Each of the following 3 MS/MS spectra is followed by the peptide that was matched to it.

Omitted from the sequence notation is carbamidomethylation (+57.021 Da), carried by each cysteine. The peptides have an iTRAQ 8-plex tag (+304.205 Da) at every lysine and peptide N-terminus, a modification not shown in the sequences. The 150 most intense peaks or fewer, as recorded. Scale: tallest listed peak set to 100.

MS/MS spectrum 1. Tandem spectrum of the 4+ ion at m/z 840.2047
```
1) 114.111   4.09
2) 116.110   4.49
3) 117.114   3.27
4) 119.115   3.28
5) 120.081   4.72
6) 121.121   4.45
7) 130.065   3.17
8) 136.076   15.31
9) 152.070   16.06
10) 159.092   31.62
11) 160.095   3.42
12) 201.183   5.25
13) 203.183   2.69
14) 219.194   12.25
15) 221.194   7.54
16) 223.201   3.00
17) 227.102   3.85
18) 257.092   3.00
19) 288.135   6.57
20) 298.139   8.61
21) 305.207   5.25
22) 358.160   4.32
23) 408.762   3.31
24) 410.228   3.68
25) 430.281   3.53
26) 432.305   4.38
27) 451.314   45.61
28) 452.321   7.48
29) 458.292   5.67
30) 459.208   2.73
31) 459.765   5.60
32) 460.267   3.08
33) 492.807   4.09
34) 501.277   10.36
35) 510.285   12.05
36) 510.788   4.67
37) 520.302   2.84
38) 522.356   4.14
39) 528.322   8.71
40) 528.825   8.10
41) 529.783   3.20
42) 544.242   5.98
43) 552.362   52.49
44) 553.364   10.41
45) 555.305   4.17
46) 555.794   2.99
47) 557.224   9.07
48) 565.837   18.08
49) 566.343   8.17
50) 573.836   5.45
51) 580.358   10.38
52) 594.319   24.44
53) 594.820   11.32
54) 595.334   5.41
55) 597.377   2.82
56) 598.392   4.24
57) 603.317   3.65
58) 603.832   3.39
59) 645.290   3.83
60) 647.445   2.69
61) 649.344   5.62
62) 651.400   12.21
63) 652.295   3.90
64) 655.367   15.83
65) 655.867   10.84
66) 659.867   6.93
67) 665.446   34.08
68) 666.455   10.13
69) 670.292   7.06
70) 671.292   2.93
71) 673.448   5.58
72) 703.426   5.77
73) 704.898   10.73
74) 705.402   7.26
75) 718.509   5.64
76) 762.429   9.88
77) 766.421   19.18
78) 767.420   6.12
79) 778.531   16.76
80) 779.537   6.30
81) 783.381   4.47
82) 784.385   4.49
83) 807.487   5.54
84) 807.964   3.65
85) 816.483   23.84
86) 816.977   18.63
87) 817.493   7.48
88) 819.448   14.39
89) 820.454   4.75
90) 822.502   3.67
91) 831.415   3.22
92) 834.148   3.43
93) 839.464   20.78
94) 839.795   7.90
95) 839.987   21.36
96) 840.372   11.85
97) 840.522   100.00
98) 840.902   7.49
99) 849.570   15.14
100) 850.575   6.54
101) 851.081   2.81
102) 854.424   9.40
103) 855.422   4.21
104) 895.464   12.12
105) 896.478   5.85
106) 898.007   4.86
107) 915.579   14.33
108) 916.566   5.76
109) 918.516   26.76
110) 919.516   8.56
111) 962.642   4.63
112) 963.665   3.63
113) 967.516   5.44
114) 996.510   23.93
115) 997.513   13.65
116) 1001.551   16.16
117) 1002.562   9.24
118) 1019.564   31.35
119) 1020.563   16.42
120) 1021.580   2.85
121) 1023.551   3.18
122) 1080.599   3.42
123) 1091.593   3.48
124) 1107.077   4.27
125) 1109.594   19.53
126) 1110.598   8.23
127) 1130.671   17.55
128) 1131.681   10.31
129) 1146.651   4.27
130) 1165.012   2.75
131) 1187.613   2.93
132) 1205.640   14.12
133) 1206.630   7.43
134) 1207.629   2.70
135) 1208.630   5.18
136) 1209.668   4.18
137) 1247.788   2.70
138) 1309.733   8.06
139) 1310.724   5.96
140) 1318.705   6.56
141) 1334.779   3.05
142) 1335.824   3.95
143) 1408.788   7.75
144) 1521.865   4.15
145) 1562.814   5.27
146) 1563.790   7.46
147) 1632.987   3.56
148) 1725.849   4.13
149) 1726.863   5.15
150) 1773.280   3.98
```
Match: NTELGVTWLEDYPEASGDLLALLTK at M+1
Confidence: 0.99
Alternative assignments: none
Order taken from the database: N1-T2, E10-D11, P13-E14, A15-S16, G17-L19
Labelled peaks: 114.11 reporter ion, 116.11 reporter ion, 117.11 reporter ion, 119.12 reporter ion, 121.12 reporter ion, 136.08 Imm-Y, 159.09 Imm-W, 160.10 Imm-W+i, 227.10 int PE, 288.14 int TW, 298.14 int PEA, 358.16 int LED, 451.31 y1, 452.32 y1+i, 520.30 b2, 544.24 int WLED, 552.36 y2, 553.36 y2+i, 647.45 y3-H2O, 649.34 b3, 665.45 y3, 666.46 y3+i, 703.43 y11^2, 762.43 b4, 778.53 y4, 779.54 y4+i, 807.96 y13-NH3^2, 816.48 y13^2, 819.45 b5, 820.45 b5+i, 849.57 y5, 850.58 y5+i, 898.01 y14^2, 918.52 b6, 919.52 b6+i, 962.64 y6, 1001.55 b7-H2O, 1002.56 b7-H2O+i, 1019.56 b7, 1020.56 b7+i, 1187.61 b8-H2O, 1205.64 b8, 1247.79 y9, 1318.71 b9, 1562.81 b11, 1725.85 b12, 1726.86 b12+i

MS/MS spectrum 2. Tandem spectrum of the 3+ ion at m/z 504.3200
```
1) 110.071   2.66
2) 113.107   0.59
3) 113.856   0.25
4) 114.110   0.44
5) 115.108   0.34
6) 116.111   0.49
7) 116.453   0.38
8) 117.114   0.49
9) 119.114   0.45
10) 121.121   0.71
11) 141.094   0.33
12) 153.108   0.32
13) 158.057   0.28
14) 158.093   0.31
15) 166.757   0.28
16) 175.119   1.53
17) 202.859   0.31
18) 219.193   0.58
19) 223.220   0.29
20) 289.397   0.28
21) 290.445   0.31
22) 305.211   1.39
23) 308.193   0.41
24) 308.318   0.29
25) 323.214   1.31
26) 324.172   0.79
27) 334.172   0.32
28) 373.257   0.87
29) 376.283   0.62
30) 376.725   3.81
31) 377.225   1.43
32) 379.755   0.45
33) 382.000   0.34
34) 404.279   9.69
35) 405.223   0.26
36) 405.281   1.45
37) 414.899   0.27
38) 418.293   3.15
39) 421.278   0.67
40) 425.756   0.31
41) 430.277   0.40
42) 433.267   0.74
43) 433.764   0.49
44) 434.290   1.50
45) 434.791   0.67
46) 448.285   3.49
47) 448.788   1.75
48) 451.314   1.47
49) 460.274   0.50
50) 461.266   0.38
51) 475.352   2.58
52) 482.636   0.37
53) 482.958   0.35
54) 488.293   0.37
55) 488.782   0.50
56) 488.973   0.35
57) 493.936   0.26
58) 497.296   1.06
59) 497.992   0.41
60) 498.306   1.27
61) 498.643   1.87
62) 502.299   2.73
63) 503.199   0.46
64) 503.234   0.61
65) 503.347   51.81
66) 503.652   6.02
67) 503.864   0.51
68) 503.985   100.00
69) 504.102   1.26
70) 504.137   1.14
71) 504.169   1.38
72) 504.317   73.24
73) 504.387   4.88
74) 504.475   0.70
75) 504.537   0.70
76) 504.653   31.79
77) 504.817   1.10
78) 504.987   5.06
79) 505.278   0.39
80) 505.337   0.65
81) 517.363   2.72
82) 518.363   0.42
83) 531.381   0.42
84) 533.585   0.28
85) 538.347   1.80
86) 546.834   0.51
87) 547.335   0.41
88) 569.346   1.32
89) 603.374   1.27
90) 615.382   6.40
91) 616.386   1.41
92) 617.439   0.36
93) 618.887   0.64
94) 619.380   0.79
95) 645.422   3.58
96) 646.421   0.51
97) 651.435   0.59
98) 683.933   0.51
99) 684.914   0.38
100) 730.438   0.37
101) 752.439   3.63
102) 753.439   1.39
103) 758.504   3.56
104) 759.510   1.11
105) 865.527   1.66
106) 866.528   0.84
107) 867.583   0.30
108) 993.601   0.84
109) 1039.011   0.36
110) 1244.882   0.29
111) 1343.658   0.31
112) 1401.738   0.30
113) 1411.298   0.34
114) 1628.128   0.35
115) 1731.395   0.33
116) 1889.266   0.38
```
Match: LVQLHLEVVR at M+1
Confidence: 0.99
Alternative assignments: none
Order taken from the database: none
Labelled peaks: 110.07 Imm-H, 113.11 reporter ion, 114.11 reporter ion, 115.11 reporter ion, 116.11 reporter ion, 117.11 reporter ion, 119.11 reporter ion, 121.12 reporter ion, 158.09 y1-NH3, 175.12 y1, 305.21 cleaved tag, 308.19 y5^2, 373.26 y3, 376.73 y6^2, 377.23 y6^2+i, 418.29 b1, 433.27 y7^2, 448.29 b5^2, 448.79 b5^2+i, 488.29 y8-H2O^2, 488.78 y8-NH3^2, 497.30 y8^2, 497.99 prec-H2O^3, 498.31 prec-NH3^3, 498.64 prec-NH3^3+i, 502.30 y4, 503.99 prec^3, 517.36 b2, 518.36 b2+i, 546.83 y9^2, 547.34 y9^2+i, 569.35 b7^2, 615.38 y5, 616.39 y5+i, 617.44 a3, 618.89 b8^2, 645.42 b3, 646.42 b3+i, 752.44 y6, 753.44 y6+i, 758.50 b4, 759.51 b4+i, 865.53 y7, 866.53 y7+i, 993.60 y8

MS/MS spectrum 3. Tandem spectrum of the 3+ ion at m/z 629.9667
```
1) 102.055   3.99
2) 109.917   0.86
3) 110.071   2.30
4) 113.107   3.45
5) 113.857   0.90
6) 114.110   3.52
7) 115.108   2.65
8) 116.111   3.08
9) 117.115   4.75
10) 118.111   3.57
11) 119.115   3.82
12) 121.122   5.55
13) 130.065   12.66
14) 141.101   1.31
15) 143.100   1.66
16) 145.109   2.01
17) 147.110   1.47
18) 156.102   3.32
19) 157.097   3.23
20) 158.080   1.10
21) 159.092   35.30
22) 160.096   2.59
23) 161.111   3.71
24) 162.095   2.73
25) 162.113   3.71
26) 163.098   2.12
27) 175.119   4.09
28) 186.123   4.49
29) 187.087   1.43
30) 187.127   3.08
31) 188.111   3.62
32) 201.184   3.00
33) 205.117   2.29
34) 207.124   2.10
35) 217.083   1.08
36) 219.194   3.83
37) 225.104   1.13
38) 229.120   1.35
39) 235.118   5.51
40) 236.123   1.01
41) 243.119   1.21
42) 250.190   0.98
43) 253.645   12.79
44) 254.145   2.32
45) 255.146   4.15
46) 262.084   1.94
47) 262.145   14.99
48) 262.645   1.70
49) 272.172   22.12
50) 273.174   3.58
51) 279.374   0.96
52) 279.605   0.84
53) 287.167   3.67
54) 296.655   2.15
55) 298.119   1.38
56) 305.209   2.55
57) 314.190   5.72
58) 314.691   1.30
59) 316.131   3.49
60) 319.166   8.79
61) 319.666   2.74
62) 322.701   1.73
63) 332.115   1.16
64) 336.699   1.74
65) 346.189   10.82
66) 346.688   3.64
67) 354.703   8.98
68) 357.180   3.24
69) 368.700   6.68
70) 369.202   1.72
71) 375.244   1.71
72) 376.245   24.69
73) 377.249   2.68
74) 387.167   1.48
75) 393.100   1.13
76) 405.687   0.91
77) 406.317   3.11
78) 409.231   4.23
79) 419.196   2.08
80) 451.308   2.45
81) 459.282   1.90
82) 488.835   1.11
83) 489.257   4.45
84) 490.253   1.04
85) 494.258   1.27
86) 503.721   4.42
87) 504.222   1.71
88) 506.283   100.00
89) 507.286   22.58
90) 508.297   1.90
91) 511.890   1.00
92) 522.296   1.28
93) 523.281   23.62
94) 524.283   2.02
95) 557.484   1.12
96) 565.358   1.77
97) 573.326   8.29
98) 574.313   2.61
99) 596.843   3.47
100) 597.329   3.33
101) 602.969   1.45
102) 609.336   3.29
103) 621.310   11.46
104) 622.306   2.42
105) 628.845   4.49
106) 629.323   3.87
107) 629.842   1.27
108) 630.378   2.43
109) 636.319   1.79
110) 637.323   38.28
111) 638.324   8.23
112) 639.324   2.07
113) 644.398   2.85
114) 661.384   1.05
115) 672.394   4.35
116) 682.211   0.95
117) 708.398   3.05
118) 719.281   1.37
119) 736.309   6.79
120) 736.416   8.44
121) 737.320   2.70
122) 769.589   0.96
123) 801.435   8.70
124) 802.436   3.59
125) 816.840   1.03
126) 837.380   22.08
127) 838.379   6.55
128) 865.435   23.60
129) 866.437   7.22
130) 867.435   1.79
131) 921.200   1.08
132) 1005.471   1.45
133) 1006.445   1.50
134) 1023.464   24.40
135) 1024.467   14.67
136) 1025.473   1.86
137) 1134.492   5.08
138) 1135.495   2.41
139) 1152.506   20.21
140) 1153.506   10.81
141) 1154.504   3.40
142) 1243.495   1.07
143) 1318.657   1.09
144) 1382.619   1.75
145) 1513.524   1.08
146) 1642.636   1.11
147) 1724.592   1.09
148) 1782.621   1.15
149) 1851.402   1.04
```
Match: AM[+15.9949]NVEWTDDPHPR
Confidence: 0.99
Alternative assignments: none
Order taken from the database: T7-D8
Labelled peaks: 102.06 Imm-E, 110.07 Imm-H, 113.11 reporter ion, 114.11 reporter ion, 115.11 reporter ion, 116.11 reporter ion, 117.12 reporter ion, 118.11 reporter ion, 119.12 reporter ion, 121.12 reporter ion, 159.09 Imm-W, 160.10 Imm-W+i, 175.12 y1, 205.12 y3^2, 207.12 int PH-CO, 217.08 int TD, 229.12 int VE, 235.12 int PH, 236.12 int PH+i, 253.65 y4^2, 254.15 y4^2+i, 255.15 y2-NH3, 262.08 int M[+15.9949]N, 272.17 y2, 273.17 y2+i, 298.12 int EW-H2O, 316.13 int EW, 376.25 b1, 377.25 b1+i, 409.23 y3, 419.20 y7^2, 489.26 y4-NH3, 503.72 y8-NH3^2, 504.22 y8-NH3^2+i, 506.28 y4, 507.29 y4+i, 523.28 b2, 524.28 b2+i, 573.33 b3-CH4SO, 609.34 a3, 621.31 y5, 637.32 b3, 638.32 b3+i, 639.32 b3+2i, 672.39 b4-CH4SO, 801.44 b5-CH4SO, 802.44 b5-CH4SO+i, 837.38 y7, 838.38 y7+i, 865.44 b5, 866.44 b5+i, 867.44 b5+2i, 1006.45 y8-NH3, 1023.46 y8, 1024.47 y8+i, 1025.47 y8+2i, 1134.49 y9-H2O, 1135.50 y9-H2O+i, 1152.51 y9, 1153.51 y9+i, 1154.50 y9+2i, 1382.62 b9

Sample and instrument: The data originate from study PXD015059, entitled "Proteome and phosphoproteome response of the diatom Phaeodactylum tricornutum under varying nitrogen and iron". The material is from Phaeodactylum tricornutum. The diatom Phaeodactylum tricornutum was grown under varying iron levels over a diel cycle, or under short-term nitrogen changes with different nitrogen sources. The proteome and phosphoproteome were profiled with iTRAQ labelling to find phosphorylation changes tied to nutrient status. Protease for the digest: trypsin. For these measurements the instrument was LTQ Orbitrap Velos.